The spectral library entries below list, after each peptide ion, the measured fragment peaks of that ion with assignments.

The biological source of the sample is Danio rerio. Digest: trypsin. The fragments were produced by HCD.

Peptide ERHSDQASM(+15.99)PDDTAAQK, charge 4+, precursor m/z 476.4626
m/z 156.077 (I=58)
m/z 173.129 (I=31)
m/z 175.119 (I=28)
m/z 183.113 (I=41)
m/z 185.094 (I=10)
m/z 195.077 (I=14)
m/z 213.087 (I=23)
m/z 227.212 (I=11)
m/z 227.228 (I=36)
m/z 230.114 (I=17)
m/z 258.146 (I=15) (y2-NH3)
m/z 275.126 (I=19)
m/z 293.136 (I=11)
m/z 298.468 (I=24)
m/z 312.156 (I=13)
m/z 313.139 (I=19) (b5++)
m/z 328.115 (I=15) (int PDD)
m/z 346.210 (I=18) (y3)
m/z 363.171 (I=13)
m/z 368.163 (I=14) (b6-H2O++)
m/z 377.168 (I=79) (b6++)
m/z 394.176 (I=10)
m/z 398.690 (I=15)
m/z 399.213 (I=20)
m/z 412.687 (I=45) (b7++)
m/z 417.246 (I=20) (y4)
m/z 421.193 (I=12)
m/z 423.208 (I=15) (b3)
m/z 430.535 (I=10)
m/z 436.545 (I=9)
m/z 438.192 (I=27)
m/z 438.687 (I=14)
m/z 447.197 (I=100) (b8-H2O++)
m/z 449.869 (I=19)
m/z 450.204 (I=20)
m/z 454.231 (I=9)
m/z 454.731 (I=34)
m/z 455.232 (I=37)
m/z 456.204 (I=38) (b8++)
m/z 488.716 (I=10)
m/z 505.254 (I=15)
m/z 505.756 (I=21)
m/z 508.221 (I=44)
m/z 508.724 (I=47)
m/z 518.294 (I=12) (y5)
m/z 520.716 (I=9) (b9-H2O++)
m/z 558.258 (I=16)
m/z 590.281 (I=15)
m/z 598.290 (I=23)
m/z 598.788 (I=71)
m/z 608.282 (I=11)
m/z 608.783 (I=13)
m/z 625.271 (I=18) (b5)
m/z 633.322 (I=31) (y6)
m/z 653.810 (I=14)
m/z 654.304 (I=48)
m/z 714.375 (I=11)
m/z 748.350 (I=12) (y7)
m/z 770.392 (I=28)
m/z 771.394 (I=43)
m/z 772.397 (I=44)
m/z 845.398 (I=19) (y8)
m/z 893.388 (I=15) (b8-H2O)
m/z 909.458 (I=14)
ID confidence: secure, 99%

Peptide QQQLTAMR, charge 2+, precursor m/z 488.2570
m/z 102.055 (I=5)
m/z 104.053 (I=5) (imm. M)
m/z 112.087 (I=4) (imm. R-NH3)
m/z 116.071 (I=3)
m/z 128.082 (I=13)
m/z 129.066 (I=26)
m/z 129.103 (I=4)
m/z 146.093 (I=17)
m/z 147.113 (I=4)
m/z 158.093 (I=9) (y1-NH3)
m/z 173.092 (I=3) (int TA)
m/z 175.119 (I=77) (y1)
m/z 185.129 (I=8)
m/z 195.077 (I=6)
m/z 197.129 (I=5)
m/z 211.119 (I=20)
m/z 212.104 (I=12)
m/z 222.088 (I=7)
m/z 223.072 (I=6)
m/z 239.114 (I=28) (b2-H2O)
m/z 240.098 (I=45) (b2-NH3)
m/z 257.125 (I=15) (b2)
m/z 260.198 (I=3)
m/z 269.125 (I=8)
m/z 276.156 (I=3)
m/z 287.136 (I=13)
m/z 289.133 (I=10) (y2-NH3)
m/z 304.162 (I=3)
m/z 306.160 (I=15) (y2)
m/z 308.162 (I=3)
m/z 314.171 (I=4)
m/z 323.136 (I=4)
m/z 340.162 (I=4)
m/z 351.131 (I=16)
m/z 351.192 (I=10) (y6-H2O++)
m/z 358.173 (I=8)
m/z 360.171 (I=5) (y3-NH3)
m/z 367.173 (I=9) (b3-H2O)
m/z 368.157 (I=33) (b3-NH3)
m/z 377.197 (I=38) (y3)
m/z 415.222 (I=8) (y7-H2O++)
m/z 419.193 (I=10)
m/z 436.220 (I=4)
m/z 453.247 (I=3)
m/z 460.235 (I=3) (y4-H2O)
m/z 461.217 (I=4) (y4-NH3)
m/z 462.224 (I=4)
m/z 470.280 (I=3)
m/z 470.738 (I=24)
m/z 471.260 (I=16) (int QQLT)
m/z 478.245 (I=89) (y4)
m/z 479.251 (I=100) (precursor-H2O++)
m/z 563.295 (I=3)
m/z 573.318 (I=3) (y5-H2O)
m/z 591.330 (I=67) (y5)
m/z 652.344 (I=5) (b6-H2O)
m/z 675.368 (I=3)
m/z 701.378 (I=8) (y6-H2O)
m/z 702.362 (I=23) (y6-NH3)
m/z 719.389 (I=87) (y6)
m/z 813.394 (I=3)
m/z 830.421 (I=7) (y7-NH3)
m/z 847.447 (I=10) (y7)
m/z 861.432 (I=4)
ID confidence: secure, 99%

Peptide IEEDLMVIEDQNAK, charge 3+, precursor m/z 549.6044
m/z 175.119 (I=5)
m/z 185.165 (I=15) (int VI-CO)
m/z 197.129 (I=8)
m/z 199.181 (I=6)
m/z 201.124 (I=6) (y2-NH3)
m/z 203.122 (I=4)
m/z 213.161 (I=5) (int VI)
m/z 214.156 (I=7)
m/z 215.140 (I=22) (a2)
m/z 217.138 (I=7) (int LM-CO)
m/z 218.151 (I=12) (y2)
m/z 226.083 (I=5)
m/z 227.067 (I=8) (int ED-H2O)
m/z 227.222 (I=8)
m/z 229.119 (I=10) (int DL)
m/z 241.082 (I=4) (int EE-H2O)
m/z 243.134 (I=28) (b2)
m/z 244.094 (I=9) (int DQ)
m/z 245.078 (I=7) (int ED)
m/z 245.133 (I=9) (int LM)
m/z 259.093 (I=4) (int EE)
m/z 315.167 (I=6) (y3-NH3)
m/z 332.194 (I=19) (y3)
m/z 342.203 (I=5) (int VIE)
m/z 355.126 (I=6) (int EDQ-H2O)
m/z 356.109 (I=12) (int EED-H2O)
m/z 358.136 (I=6) (int DQN)
m/z 358.161 (I=17) (int EDL)
m/z 360.160 (I=12) (int DLM)
m/z 372.176 (I=7) (b3)
m/z 373.136 (I=4) (int EDQ)
m/z 374.120 (I=15) (int EED)
m/z 380.086 (I=4)
m/z 429.174 (I=4) (int DQNA)
m/z 441.202 (I=7)
m/z 442.241 (I=7) (y4-H2O)
m/z 443.224 (I=17) (y4-NH3)
m/z 459.211 (I=6) (a4)
m/z 460.253 (I=20) (y4)
m/z 469.197 (I=11) (b4-H2O)
m/z 471.190 (I=4)
m/z 471.247 (I=5)
m/z 487.207 (I=34) (b4)
m/z 489.202 (I=6) (int EDLM)
m/z 525.220 (I=10)
m/z 540.205 (I=5)
m/z 558.209 (I=6)
m/z 572.293 (I=12) (y10-NH3++)
m/z 575.280 (I=46) (y5)
m/z 600.236 (I=4)
m/z 600.288 (I=18) (b5)
m/z 602.287 (I=5)
m/z 618.245 (I=21)
m/z 671.301 (I=6)
m/z 686.312 (I=17) (y6-H2O)
m/z 687.302 (I=8) (y6-NH3)
m/z 703.404 (I=5)
m/z 704.323 (I=100) (y6)
m/z 717.314 (I=8)
m/z 731.329 (I=17) (b6)
m/z 800.382 (I=4) (y7-NH3)
m/z 817.406 (I=64) (y7)
m/z 830.400 (I=5) (b7)
m/z 916.476 (I=16) (y8)
ID confidence: secure, 99%

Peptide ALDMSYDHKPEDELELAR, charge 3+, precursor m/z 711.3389
m/z 157.134 (I=60) (a2)
m/z 171.077 (I=3)
m/z 175.119 (I=7) (y1)
m/z 185.129 (I=19) (b2)
m/z 187.145 (I=2)
m/z 215.140 (I=2)
m/z 219.080 (I=8) (int MS)
m/z 225.098 (I=2) (int DH-CO)
m/z 227.103 (I=2) (int PE)
m/z 227.217 (I=6)
m/z 227.232 (I=2)
m/z 229.118 (I=6) (int LD)
m/z 246.157 (I=2) (y2)
m/z 247.075 (I=3) (int DM)
m/z 248.151 (I=2)
m/z 253.094 (I=6) (int DH)
m/z 266.162 (I=14) (int HK)
m/z 300.156 (I=26) (b3)
m/z 334.107 (I=4) (int DMS)
m/z 359.241 (I=4) (y3)
m/z 363.178 (I=2)
m/z 381.189 (I=5) (int DHK)
m/z 416.157 (I=4) (int YDH)
m/z 475.194 (I=3)
m/z 488.284 (I=5) (y4)
m/z 503.190 (I=4) (int SYDH)
m/z 536.271 (I=6) (y9++)
m/z 544.253 (I=3) (int YDHK)
m/z 567.943 (I=2)
m/z 568.275 (I=3)
m/z 600.319 (I=6) (y10++)
m/z 601.369 (I=8) (y5)
m/z 606.234 (I=2)
m/z 611.623 (I=5) (y15+++)
m/z 631.284 (I=10)
m/z 634.229 (I=2)
m/z 649.966 (I=5) (y16+++)
m/z 668.848 (I=14) (y11++)
m/z 687.660 (I=2) (y17+++)
m/z 687.991 (I=4) (y17+++ 13C)
m/z 693.328 (I=6)
m/z 721.263 (I=3)
m/z 726.361 (I=5) (y12++)
m/z 730.411 (I=9) (y6)
m/z 749.260 (I=5)
m/z 762.327 (I=6)
m/z 807.895 (I=7) (y13++)
m/z 842.407 (I=3) (y14-H2O++)
m/z 845.441 (I=8) (y7)
m/z 851.410 (I=19) (y14++)
m/z 859.347 (I=2)
m/z 877.354 (I=15)
m/z 907.925 (I=3) (y15-H2O++)
m/z 916.931 (I=14) (y15++)
m/z 965.440 (I=9) (y16-H2O++)
m/z 974.444 (I=36) (y16++)
m/z 1031.488 (I=2)
m/z 1053.516 (I=2) (y9-H2O)
m/z 1054.516 (I=2) (y9-NH3)
m/z 1061.479 (I=2) (b9)
m/z 1071.535 (I=100) (y9)
m/z 1199.630 (I=15) (y10)
m/z 1336.692 (I=3) (y11)
m/z 1451.720 (I=2) (y12)
ID confidence: secure, 99%

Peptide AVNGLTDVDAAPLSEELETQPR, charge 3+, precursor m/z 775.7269
m/z 169.134 (I=24)
m/z 171.113 (I=18) (b2)
m/z 172.072 (I=9) (int NG)
m/z 175.119 (I=20) (y1)
m/z 183.150 (I=49) (int PL-CO)
m/z 189.088 (I=9) (int TD-CO)
m/z 197.129 (I=15) (int LT-H2O)
m/z 211.145 (I=26) (int PL)
m/z 215.140 (I=12) (int LT)
m/z 217.082 (I=20) (int TD)
m/z 227.222 (I=17)
m/z 233.166 (I=8)
m/z 243.135 (I=7) (int EL)
m/z 249.160 (I=12)
m/z 255.146 (I=16) (y2-NH3)
m/z 272.173 (I=65) (y2)
m/z 280.166 (I=18) (int PLS-H2O)
m/z 285.156 (I=20) (b3)
m/z 288.204 (I=11)
m/z 298.177 (I=19) (int PLS)
m/z 299.136 (I=6)
m/z 326.172 (I=14)
m/z 342.178 (I=13) (b4)
m/z 346.125 (I=14) (int SEE)
m/z 356.195 (I=11)
m/z 400.231 (I=23) (y3)
m/z 409.209 (I=12)
m/z 427.222 (I=10) (int PLSE)
m/z 427.269 (I=9) (a5)
m/z 431.178 (I=7) (int TDVD)
m/z 455.262 (I=10) (b5)
m/z 501.279 (I=58) (y4)
m/z 556.262 (I=19) (int PLSEE)
m/z 612.310 (I=6) (y5-H2O)
m/z 630.322 (I=74) (y5)
m/z 640.830 (I=9) (y11-H2O++)
m/z 641.329 (I=9) (y11-H2O++ 13C)
m/z 649.835 (I=26) (y11++)
m/z 654.309 (I=7) (b7-NH3)
m/z 671.340 (I=12) (b7)
m/z 715.326 (I=7)
m/z 743.408 (I=70) (y6)
m/z 770.409 (I=8) (b8)
m/z 786.363 (I=6)
m/z 840.382 (I=7)
m/z 854.439 (I=8) (y7-H2O)
m/z 857.403 (I=11)
m/z 872.449 (I=55) (y7)
m/z 885.434 (I=17) (b9)
m/z 928.439 (I=9)
m/z 939.452 (I=8) (b10-NH3)
m/z 956.478 (I=15) (b10)
m/z 983.482 (I=8) (y8-H2O)
m/z 1001.492 (I=38) (y8)
m/z 1009.496 (I=12) (b11-H2O)
m/z 1010.485 (I=13) (b11-NH3)
m/z 1027.516 (I=27) (b11)
m/z 1070.514 (I=14) (y9-H2O)
m/z 1088.525 (I=100) (y9)
m/z 1201.610 (I=27) (y10)
m/z 1274.594 (I=7)
m/z 1280.653 (I=10) (y11-H2O)
m/z 1298.662 (I=81) (y11)
m/z 1369.699 (I=7) (y12)
ID confidence: secure, 99%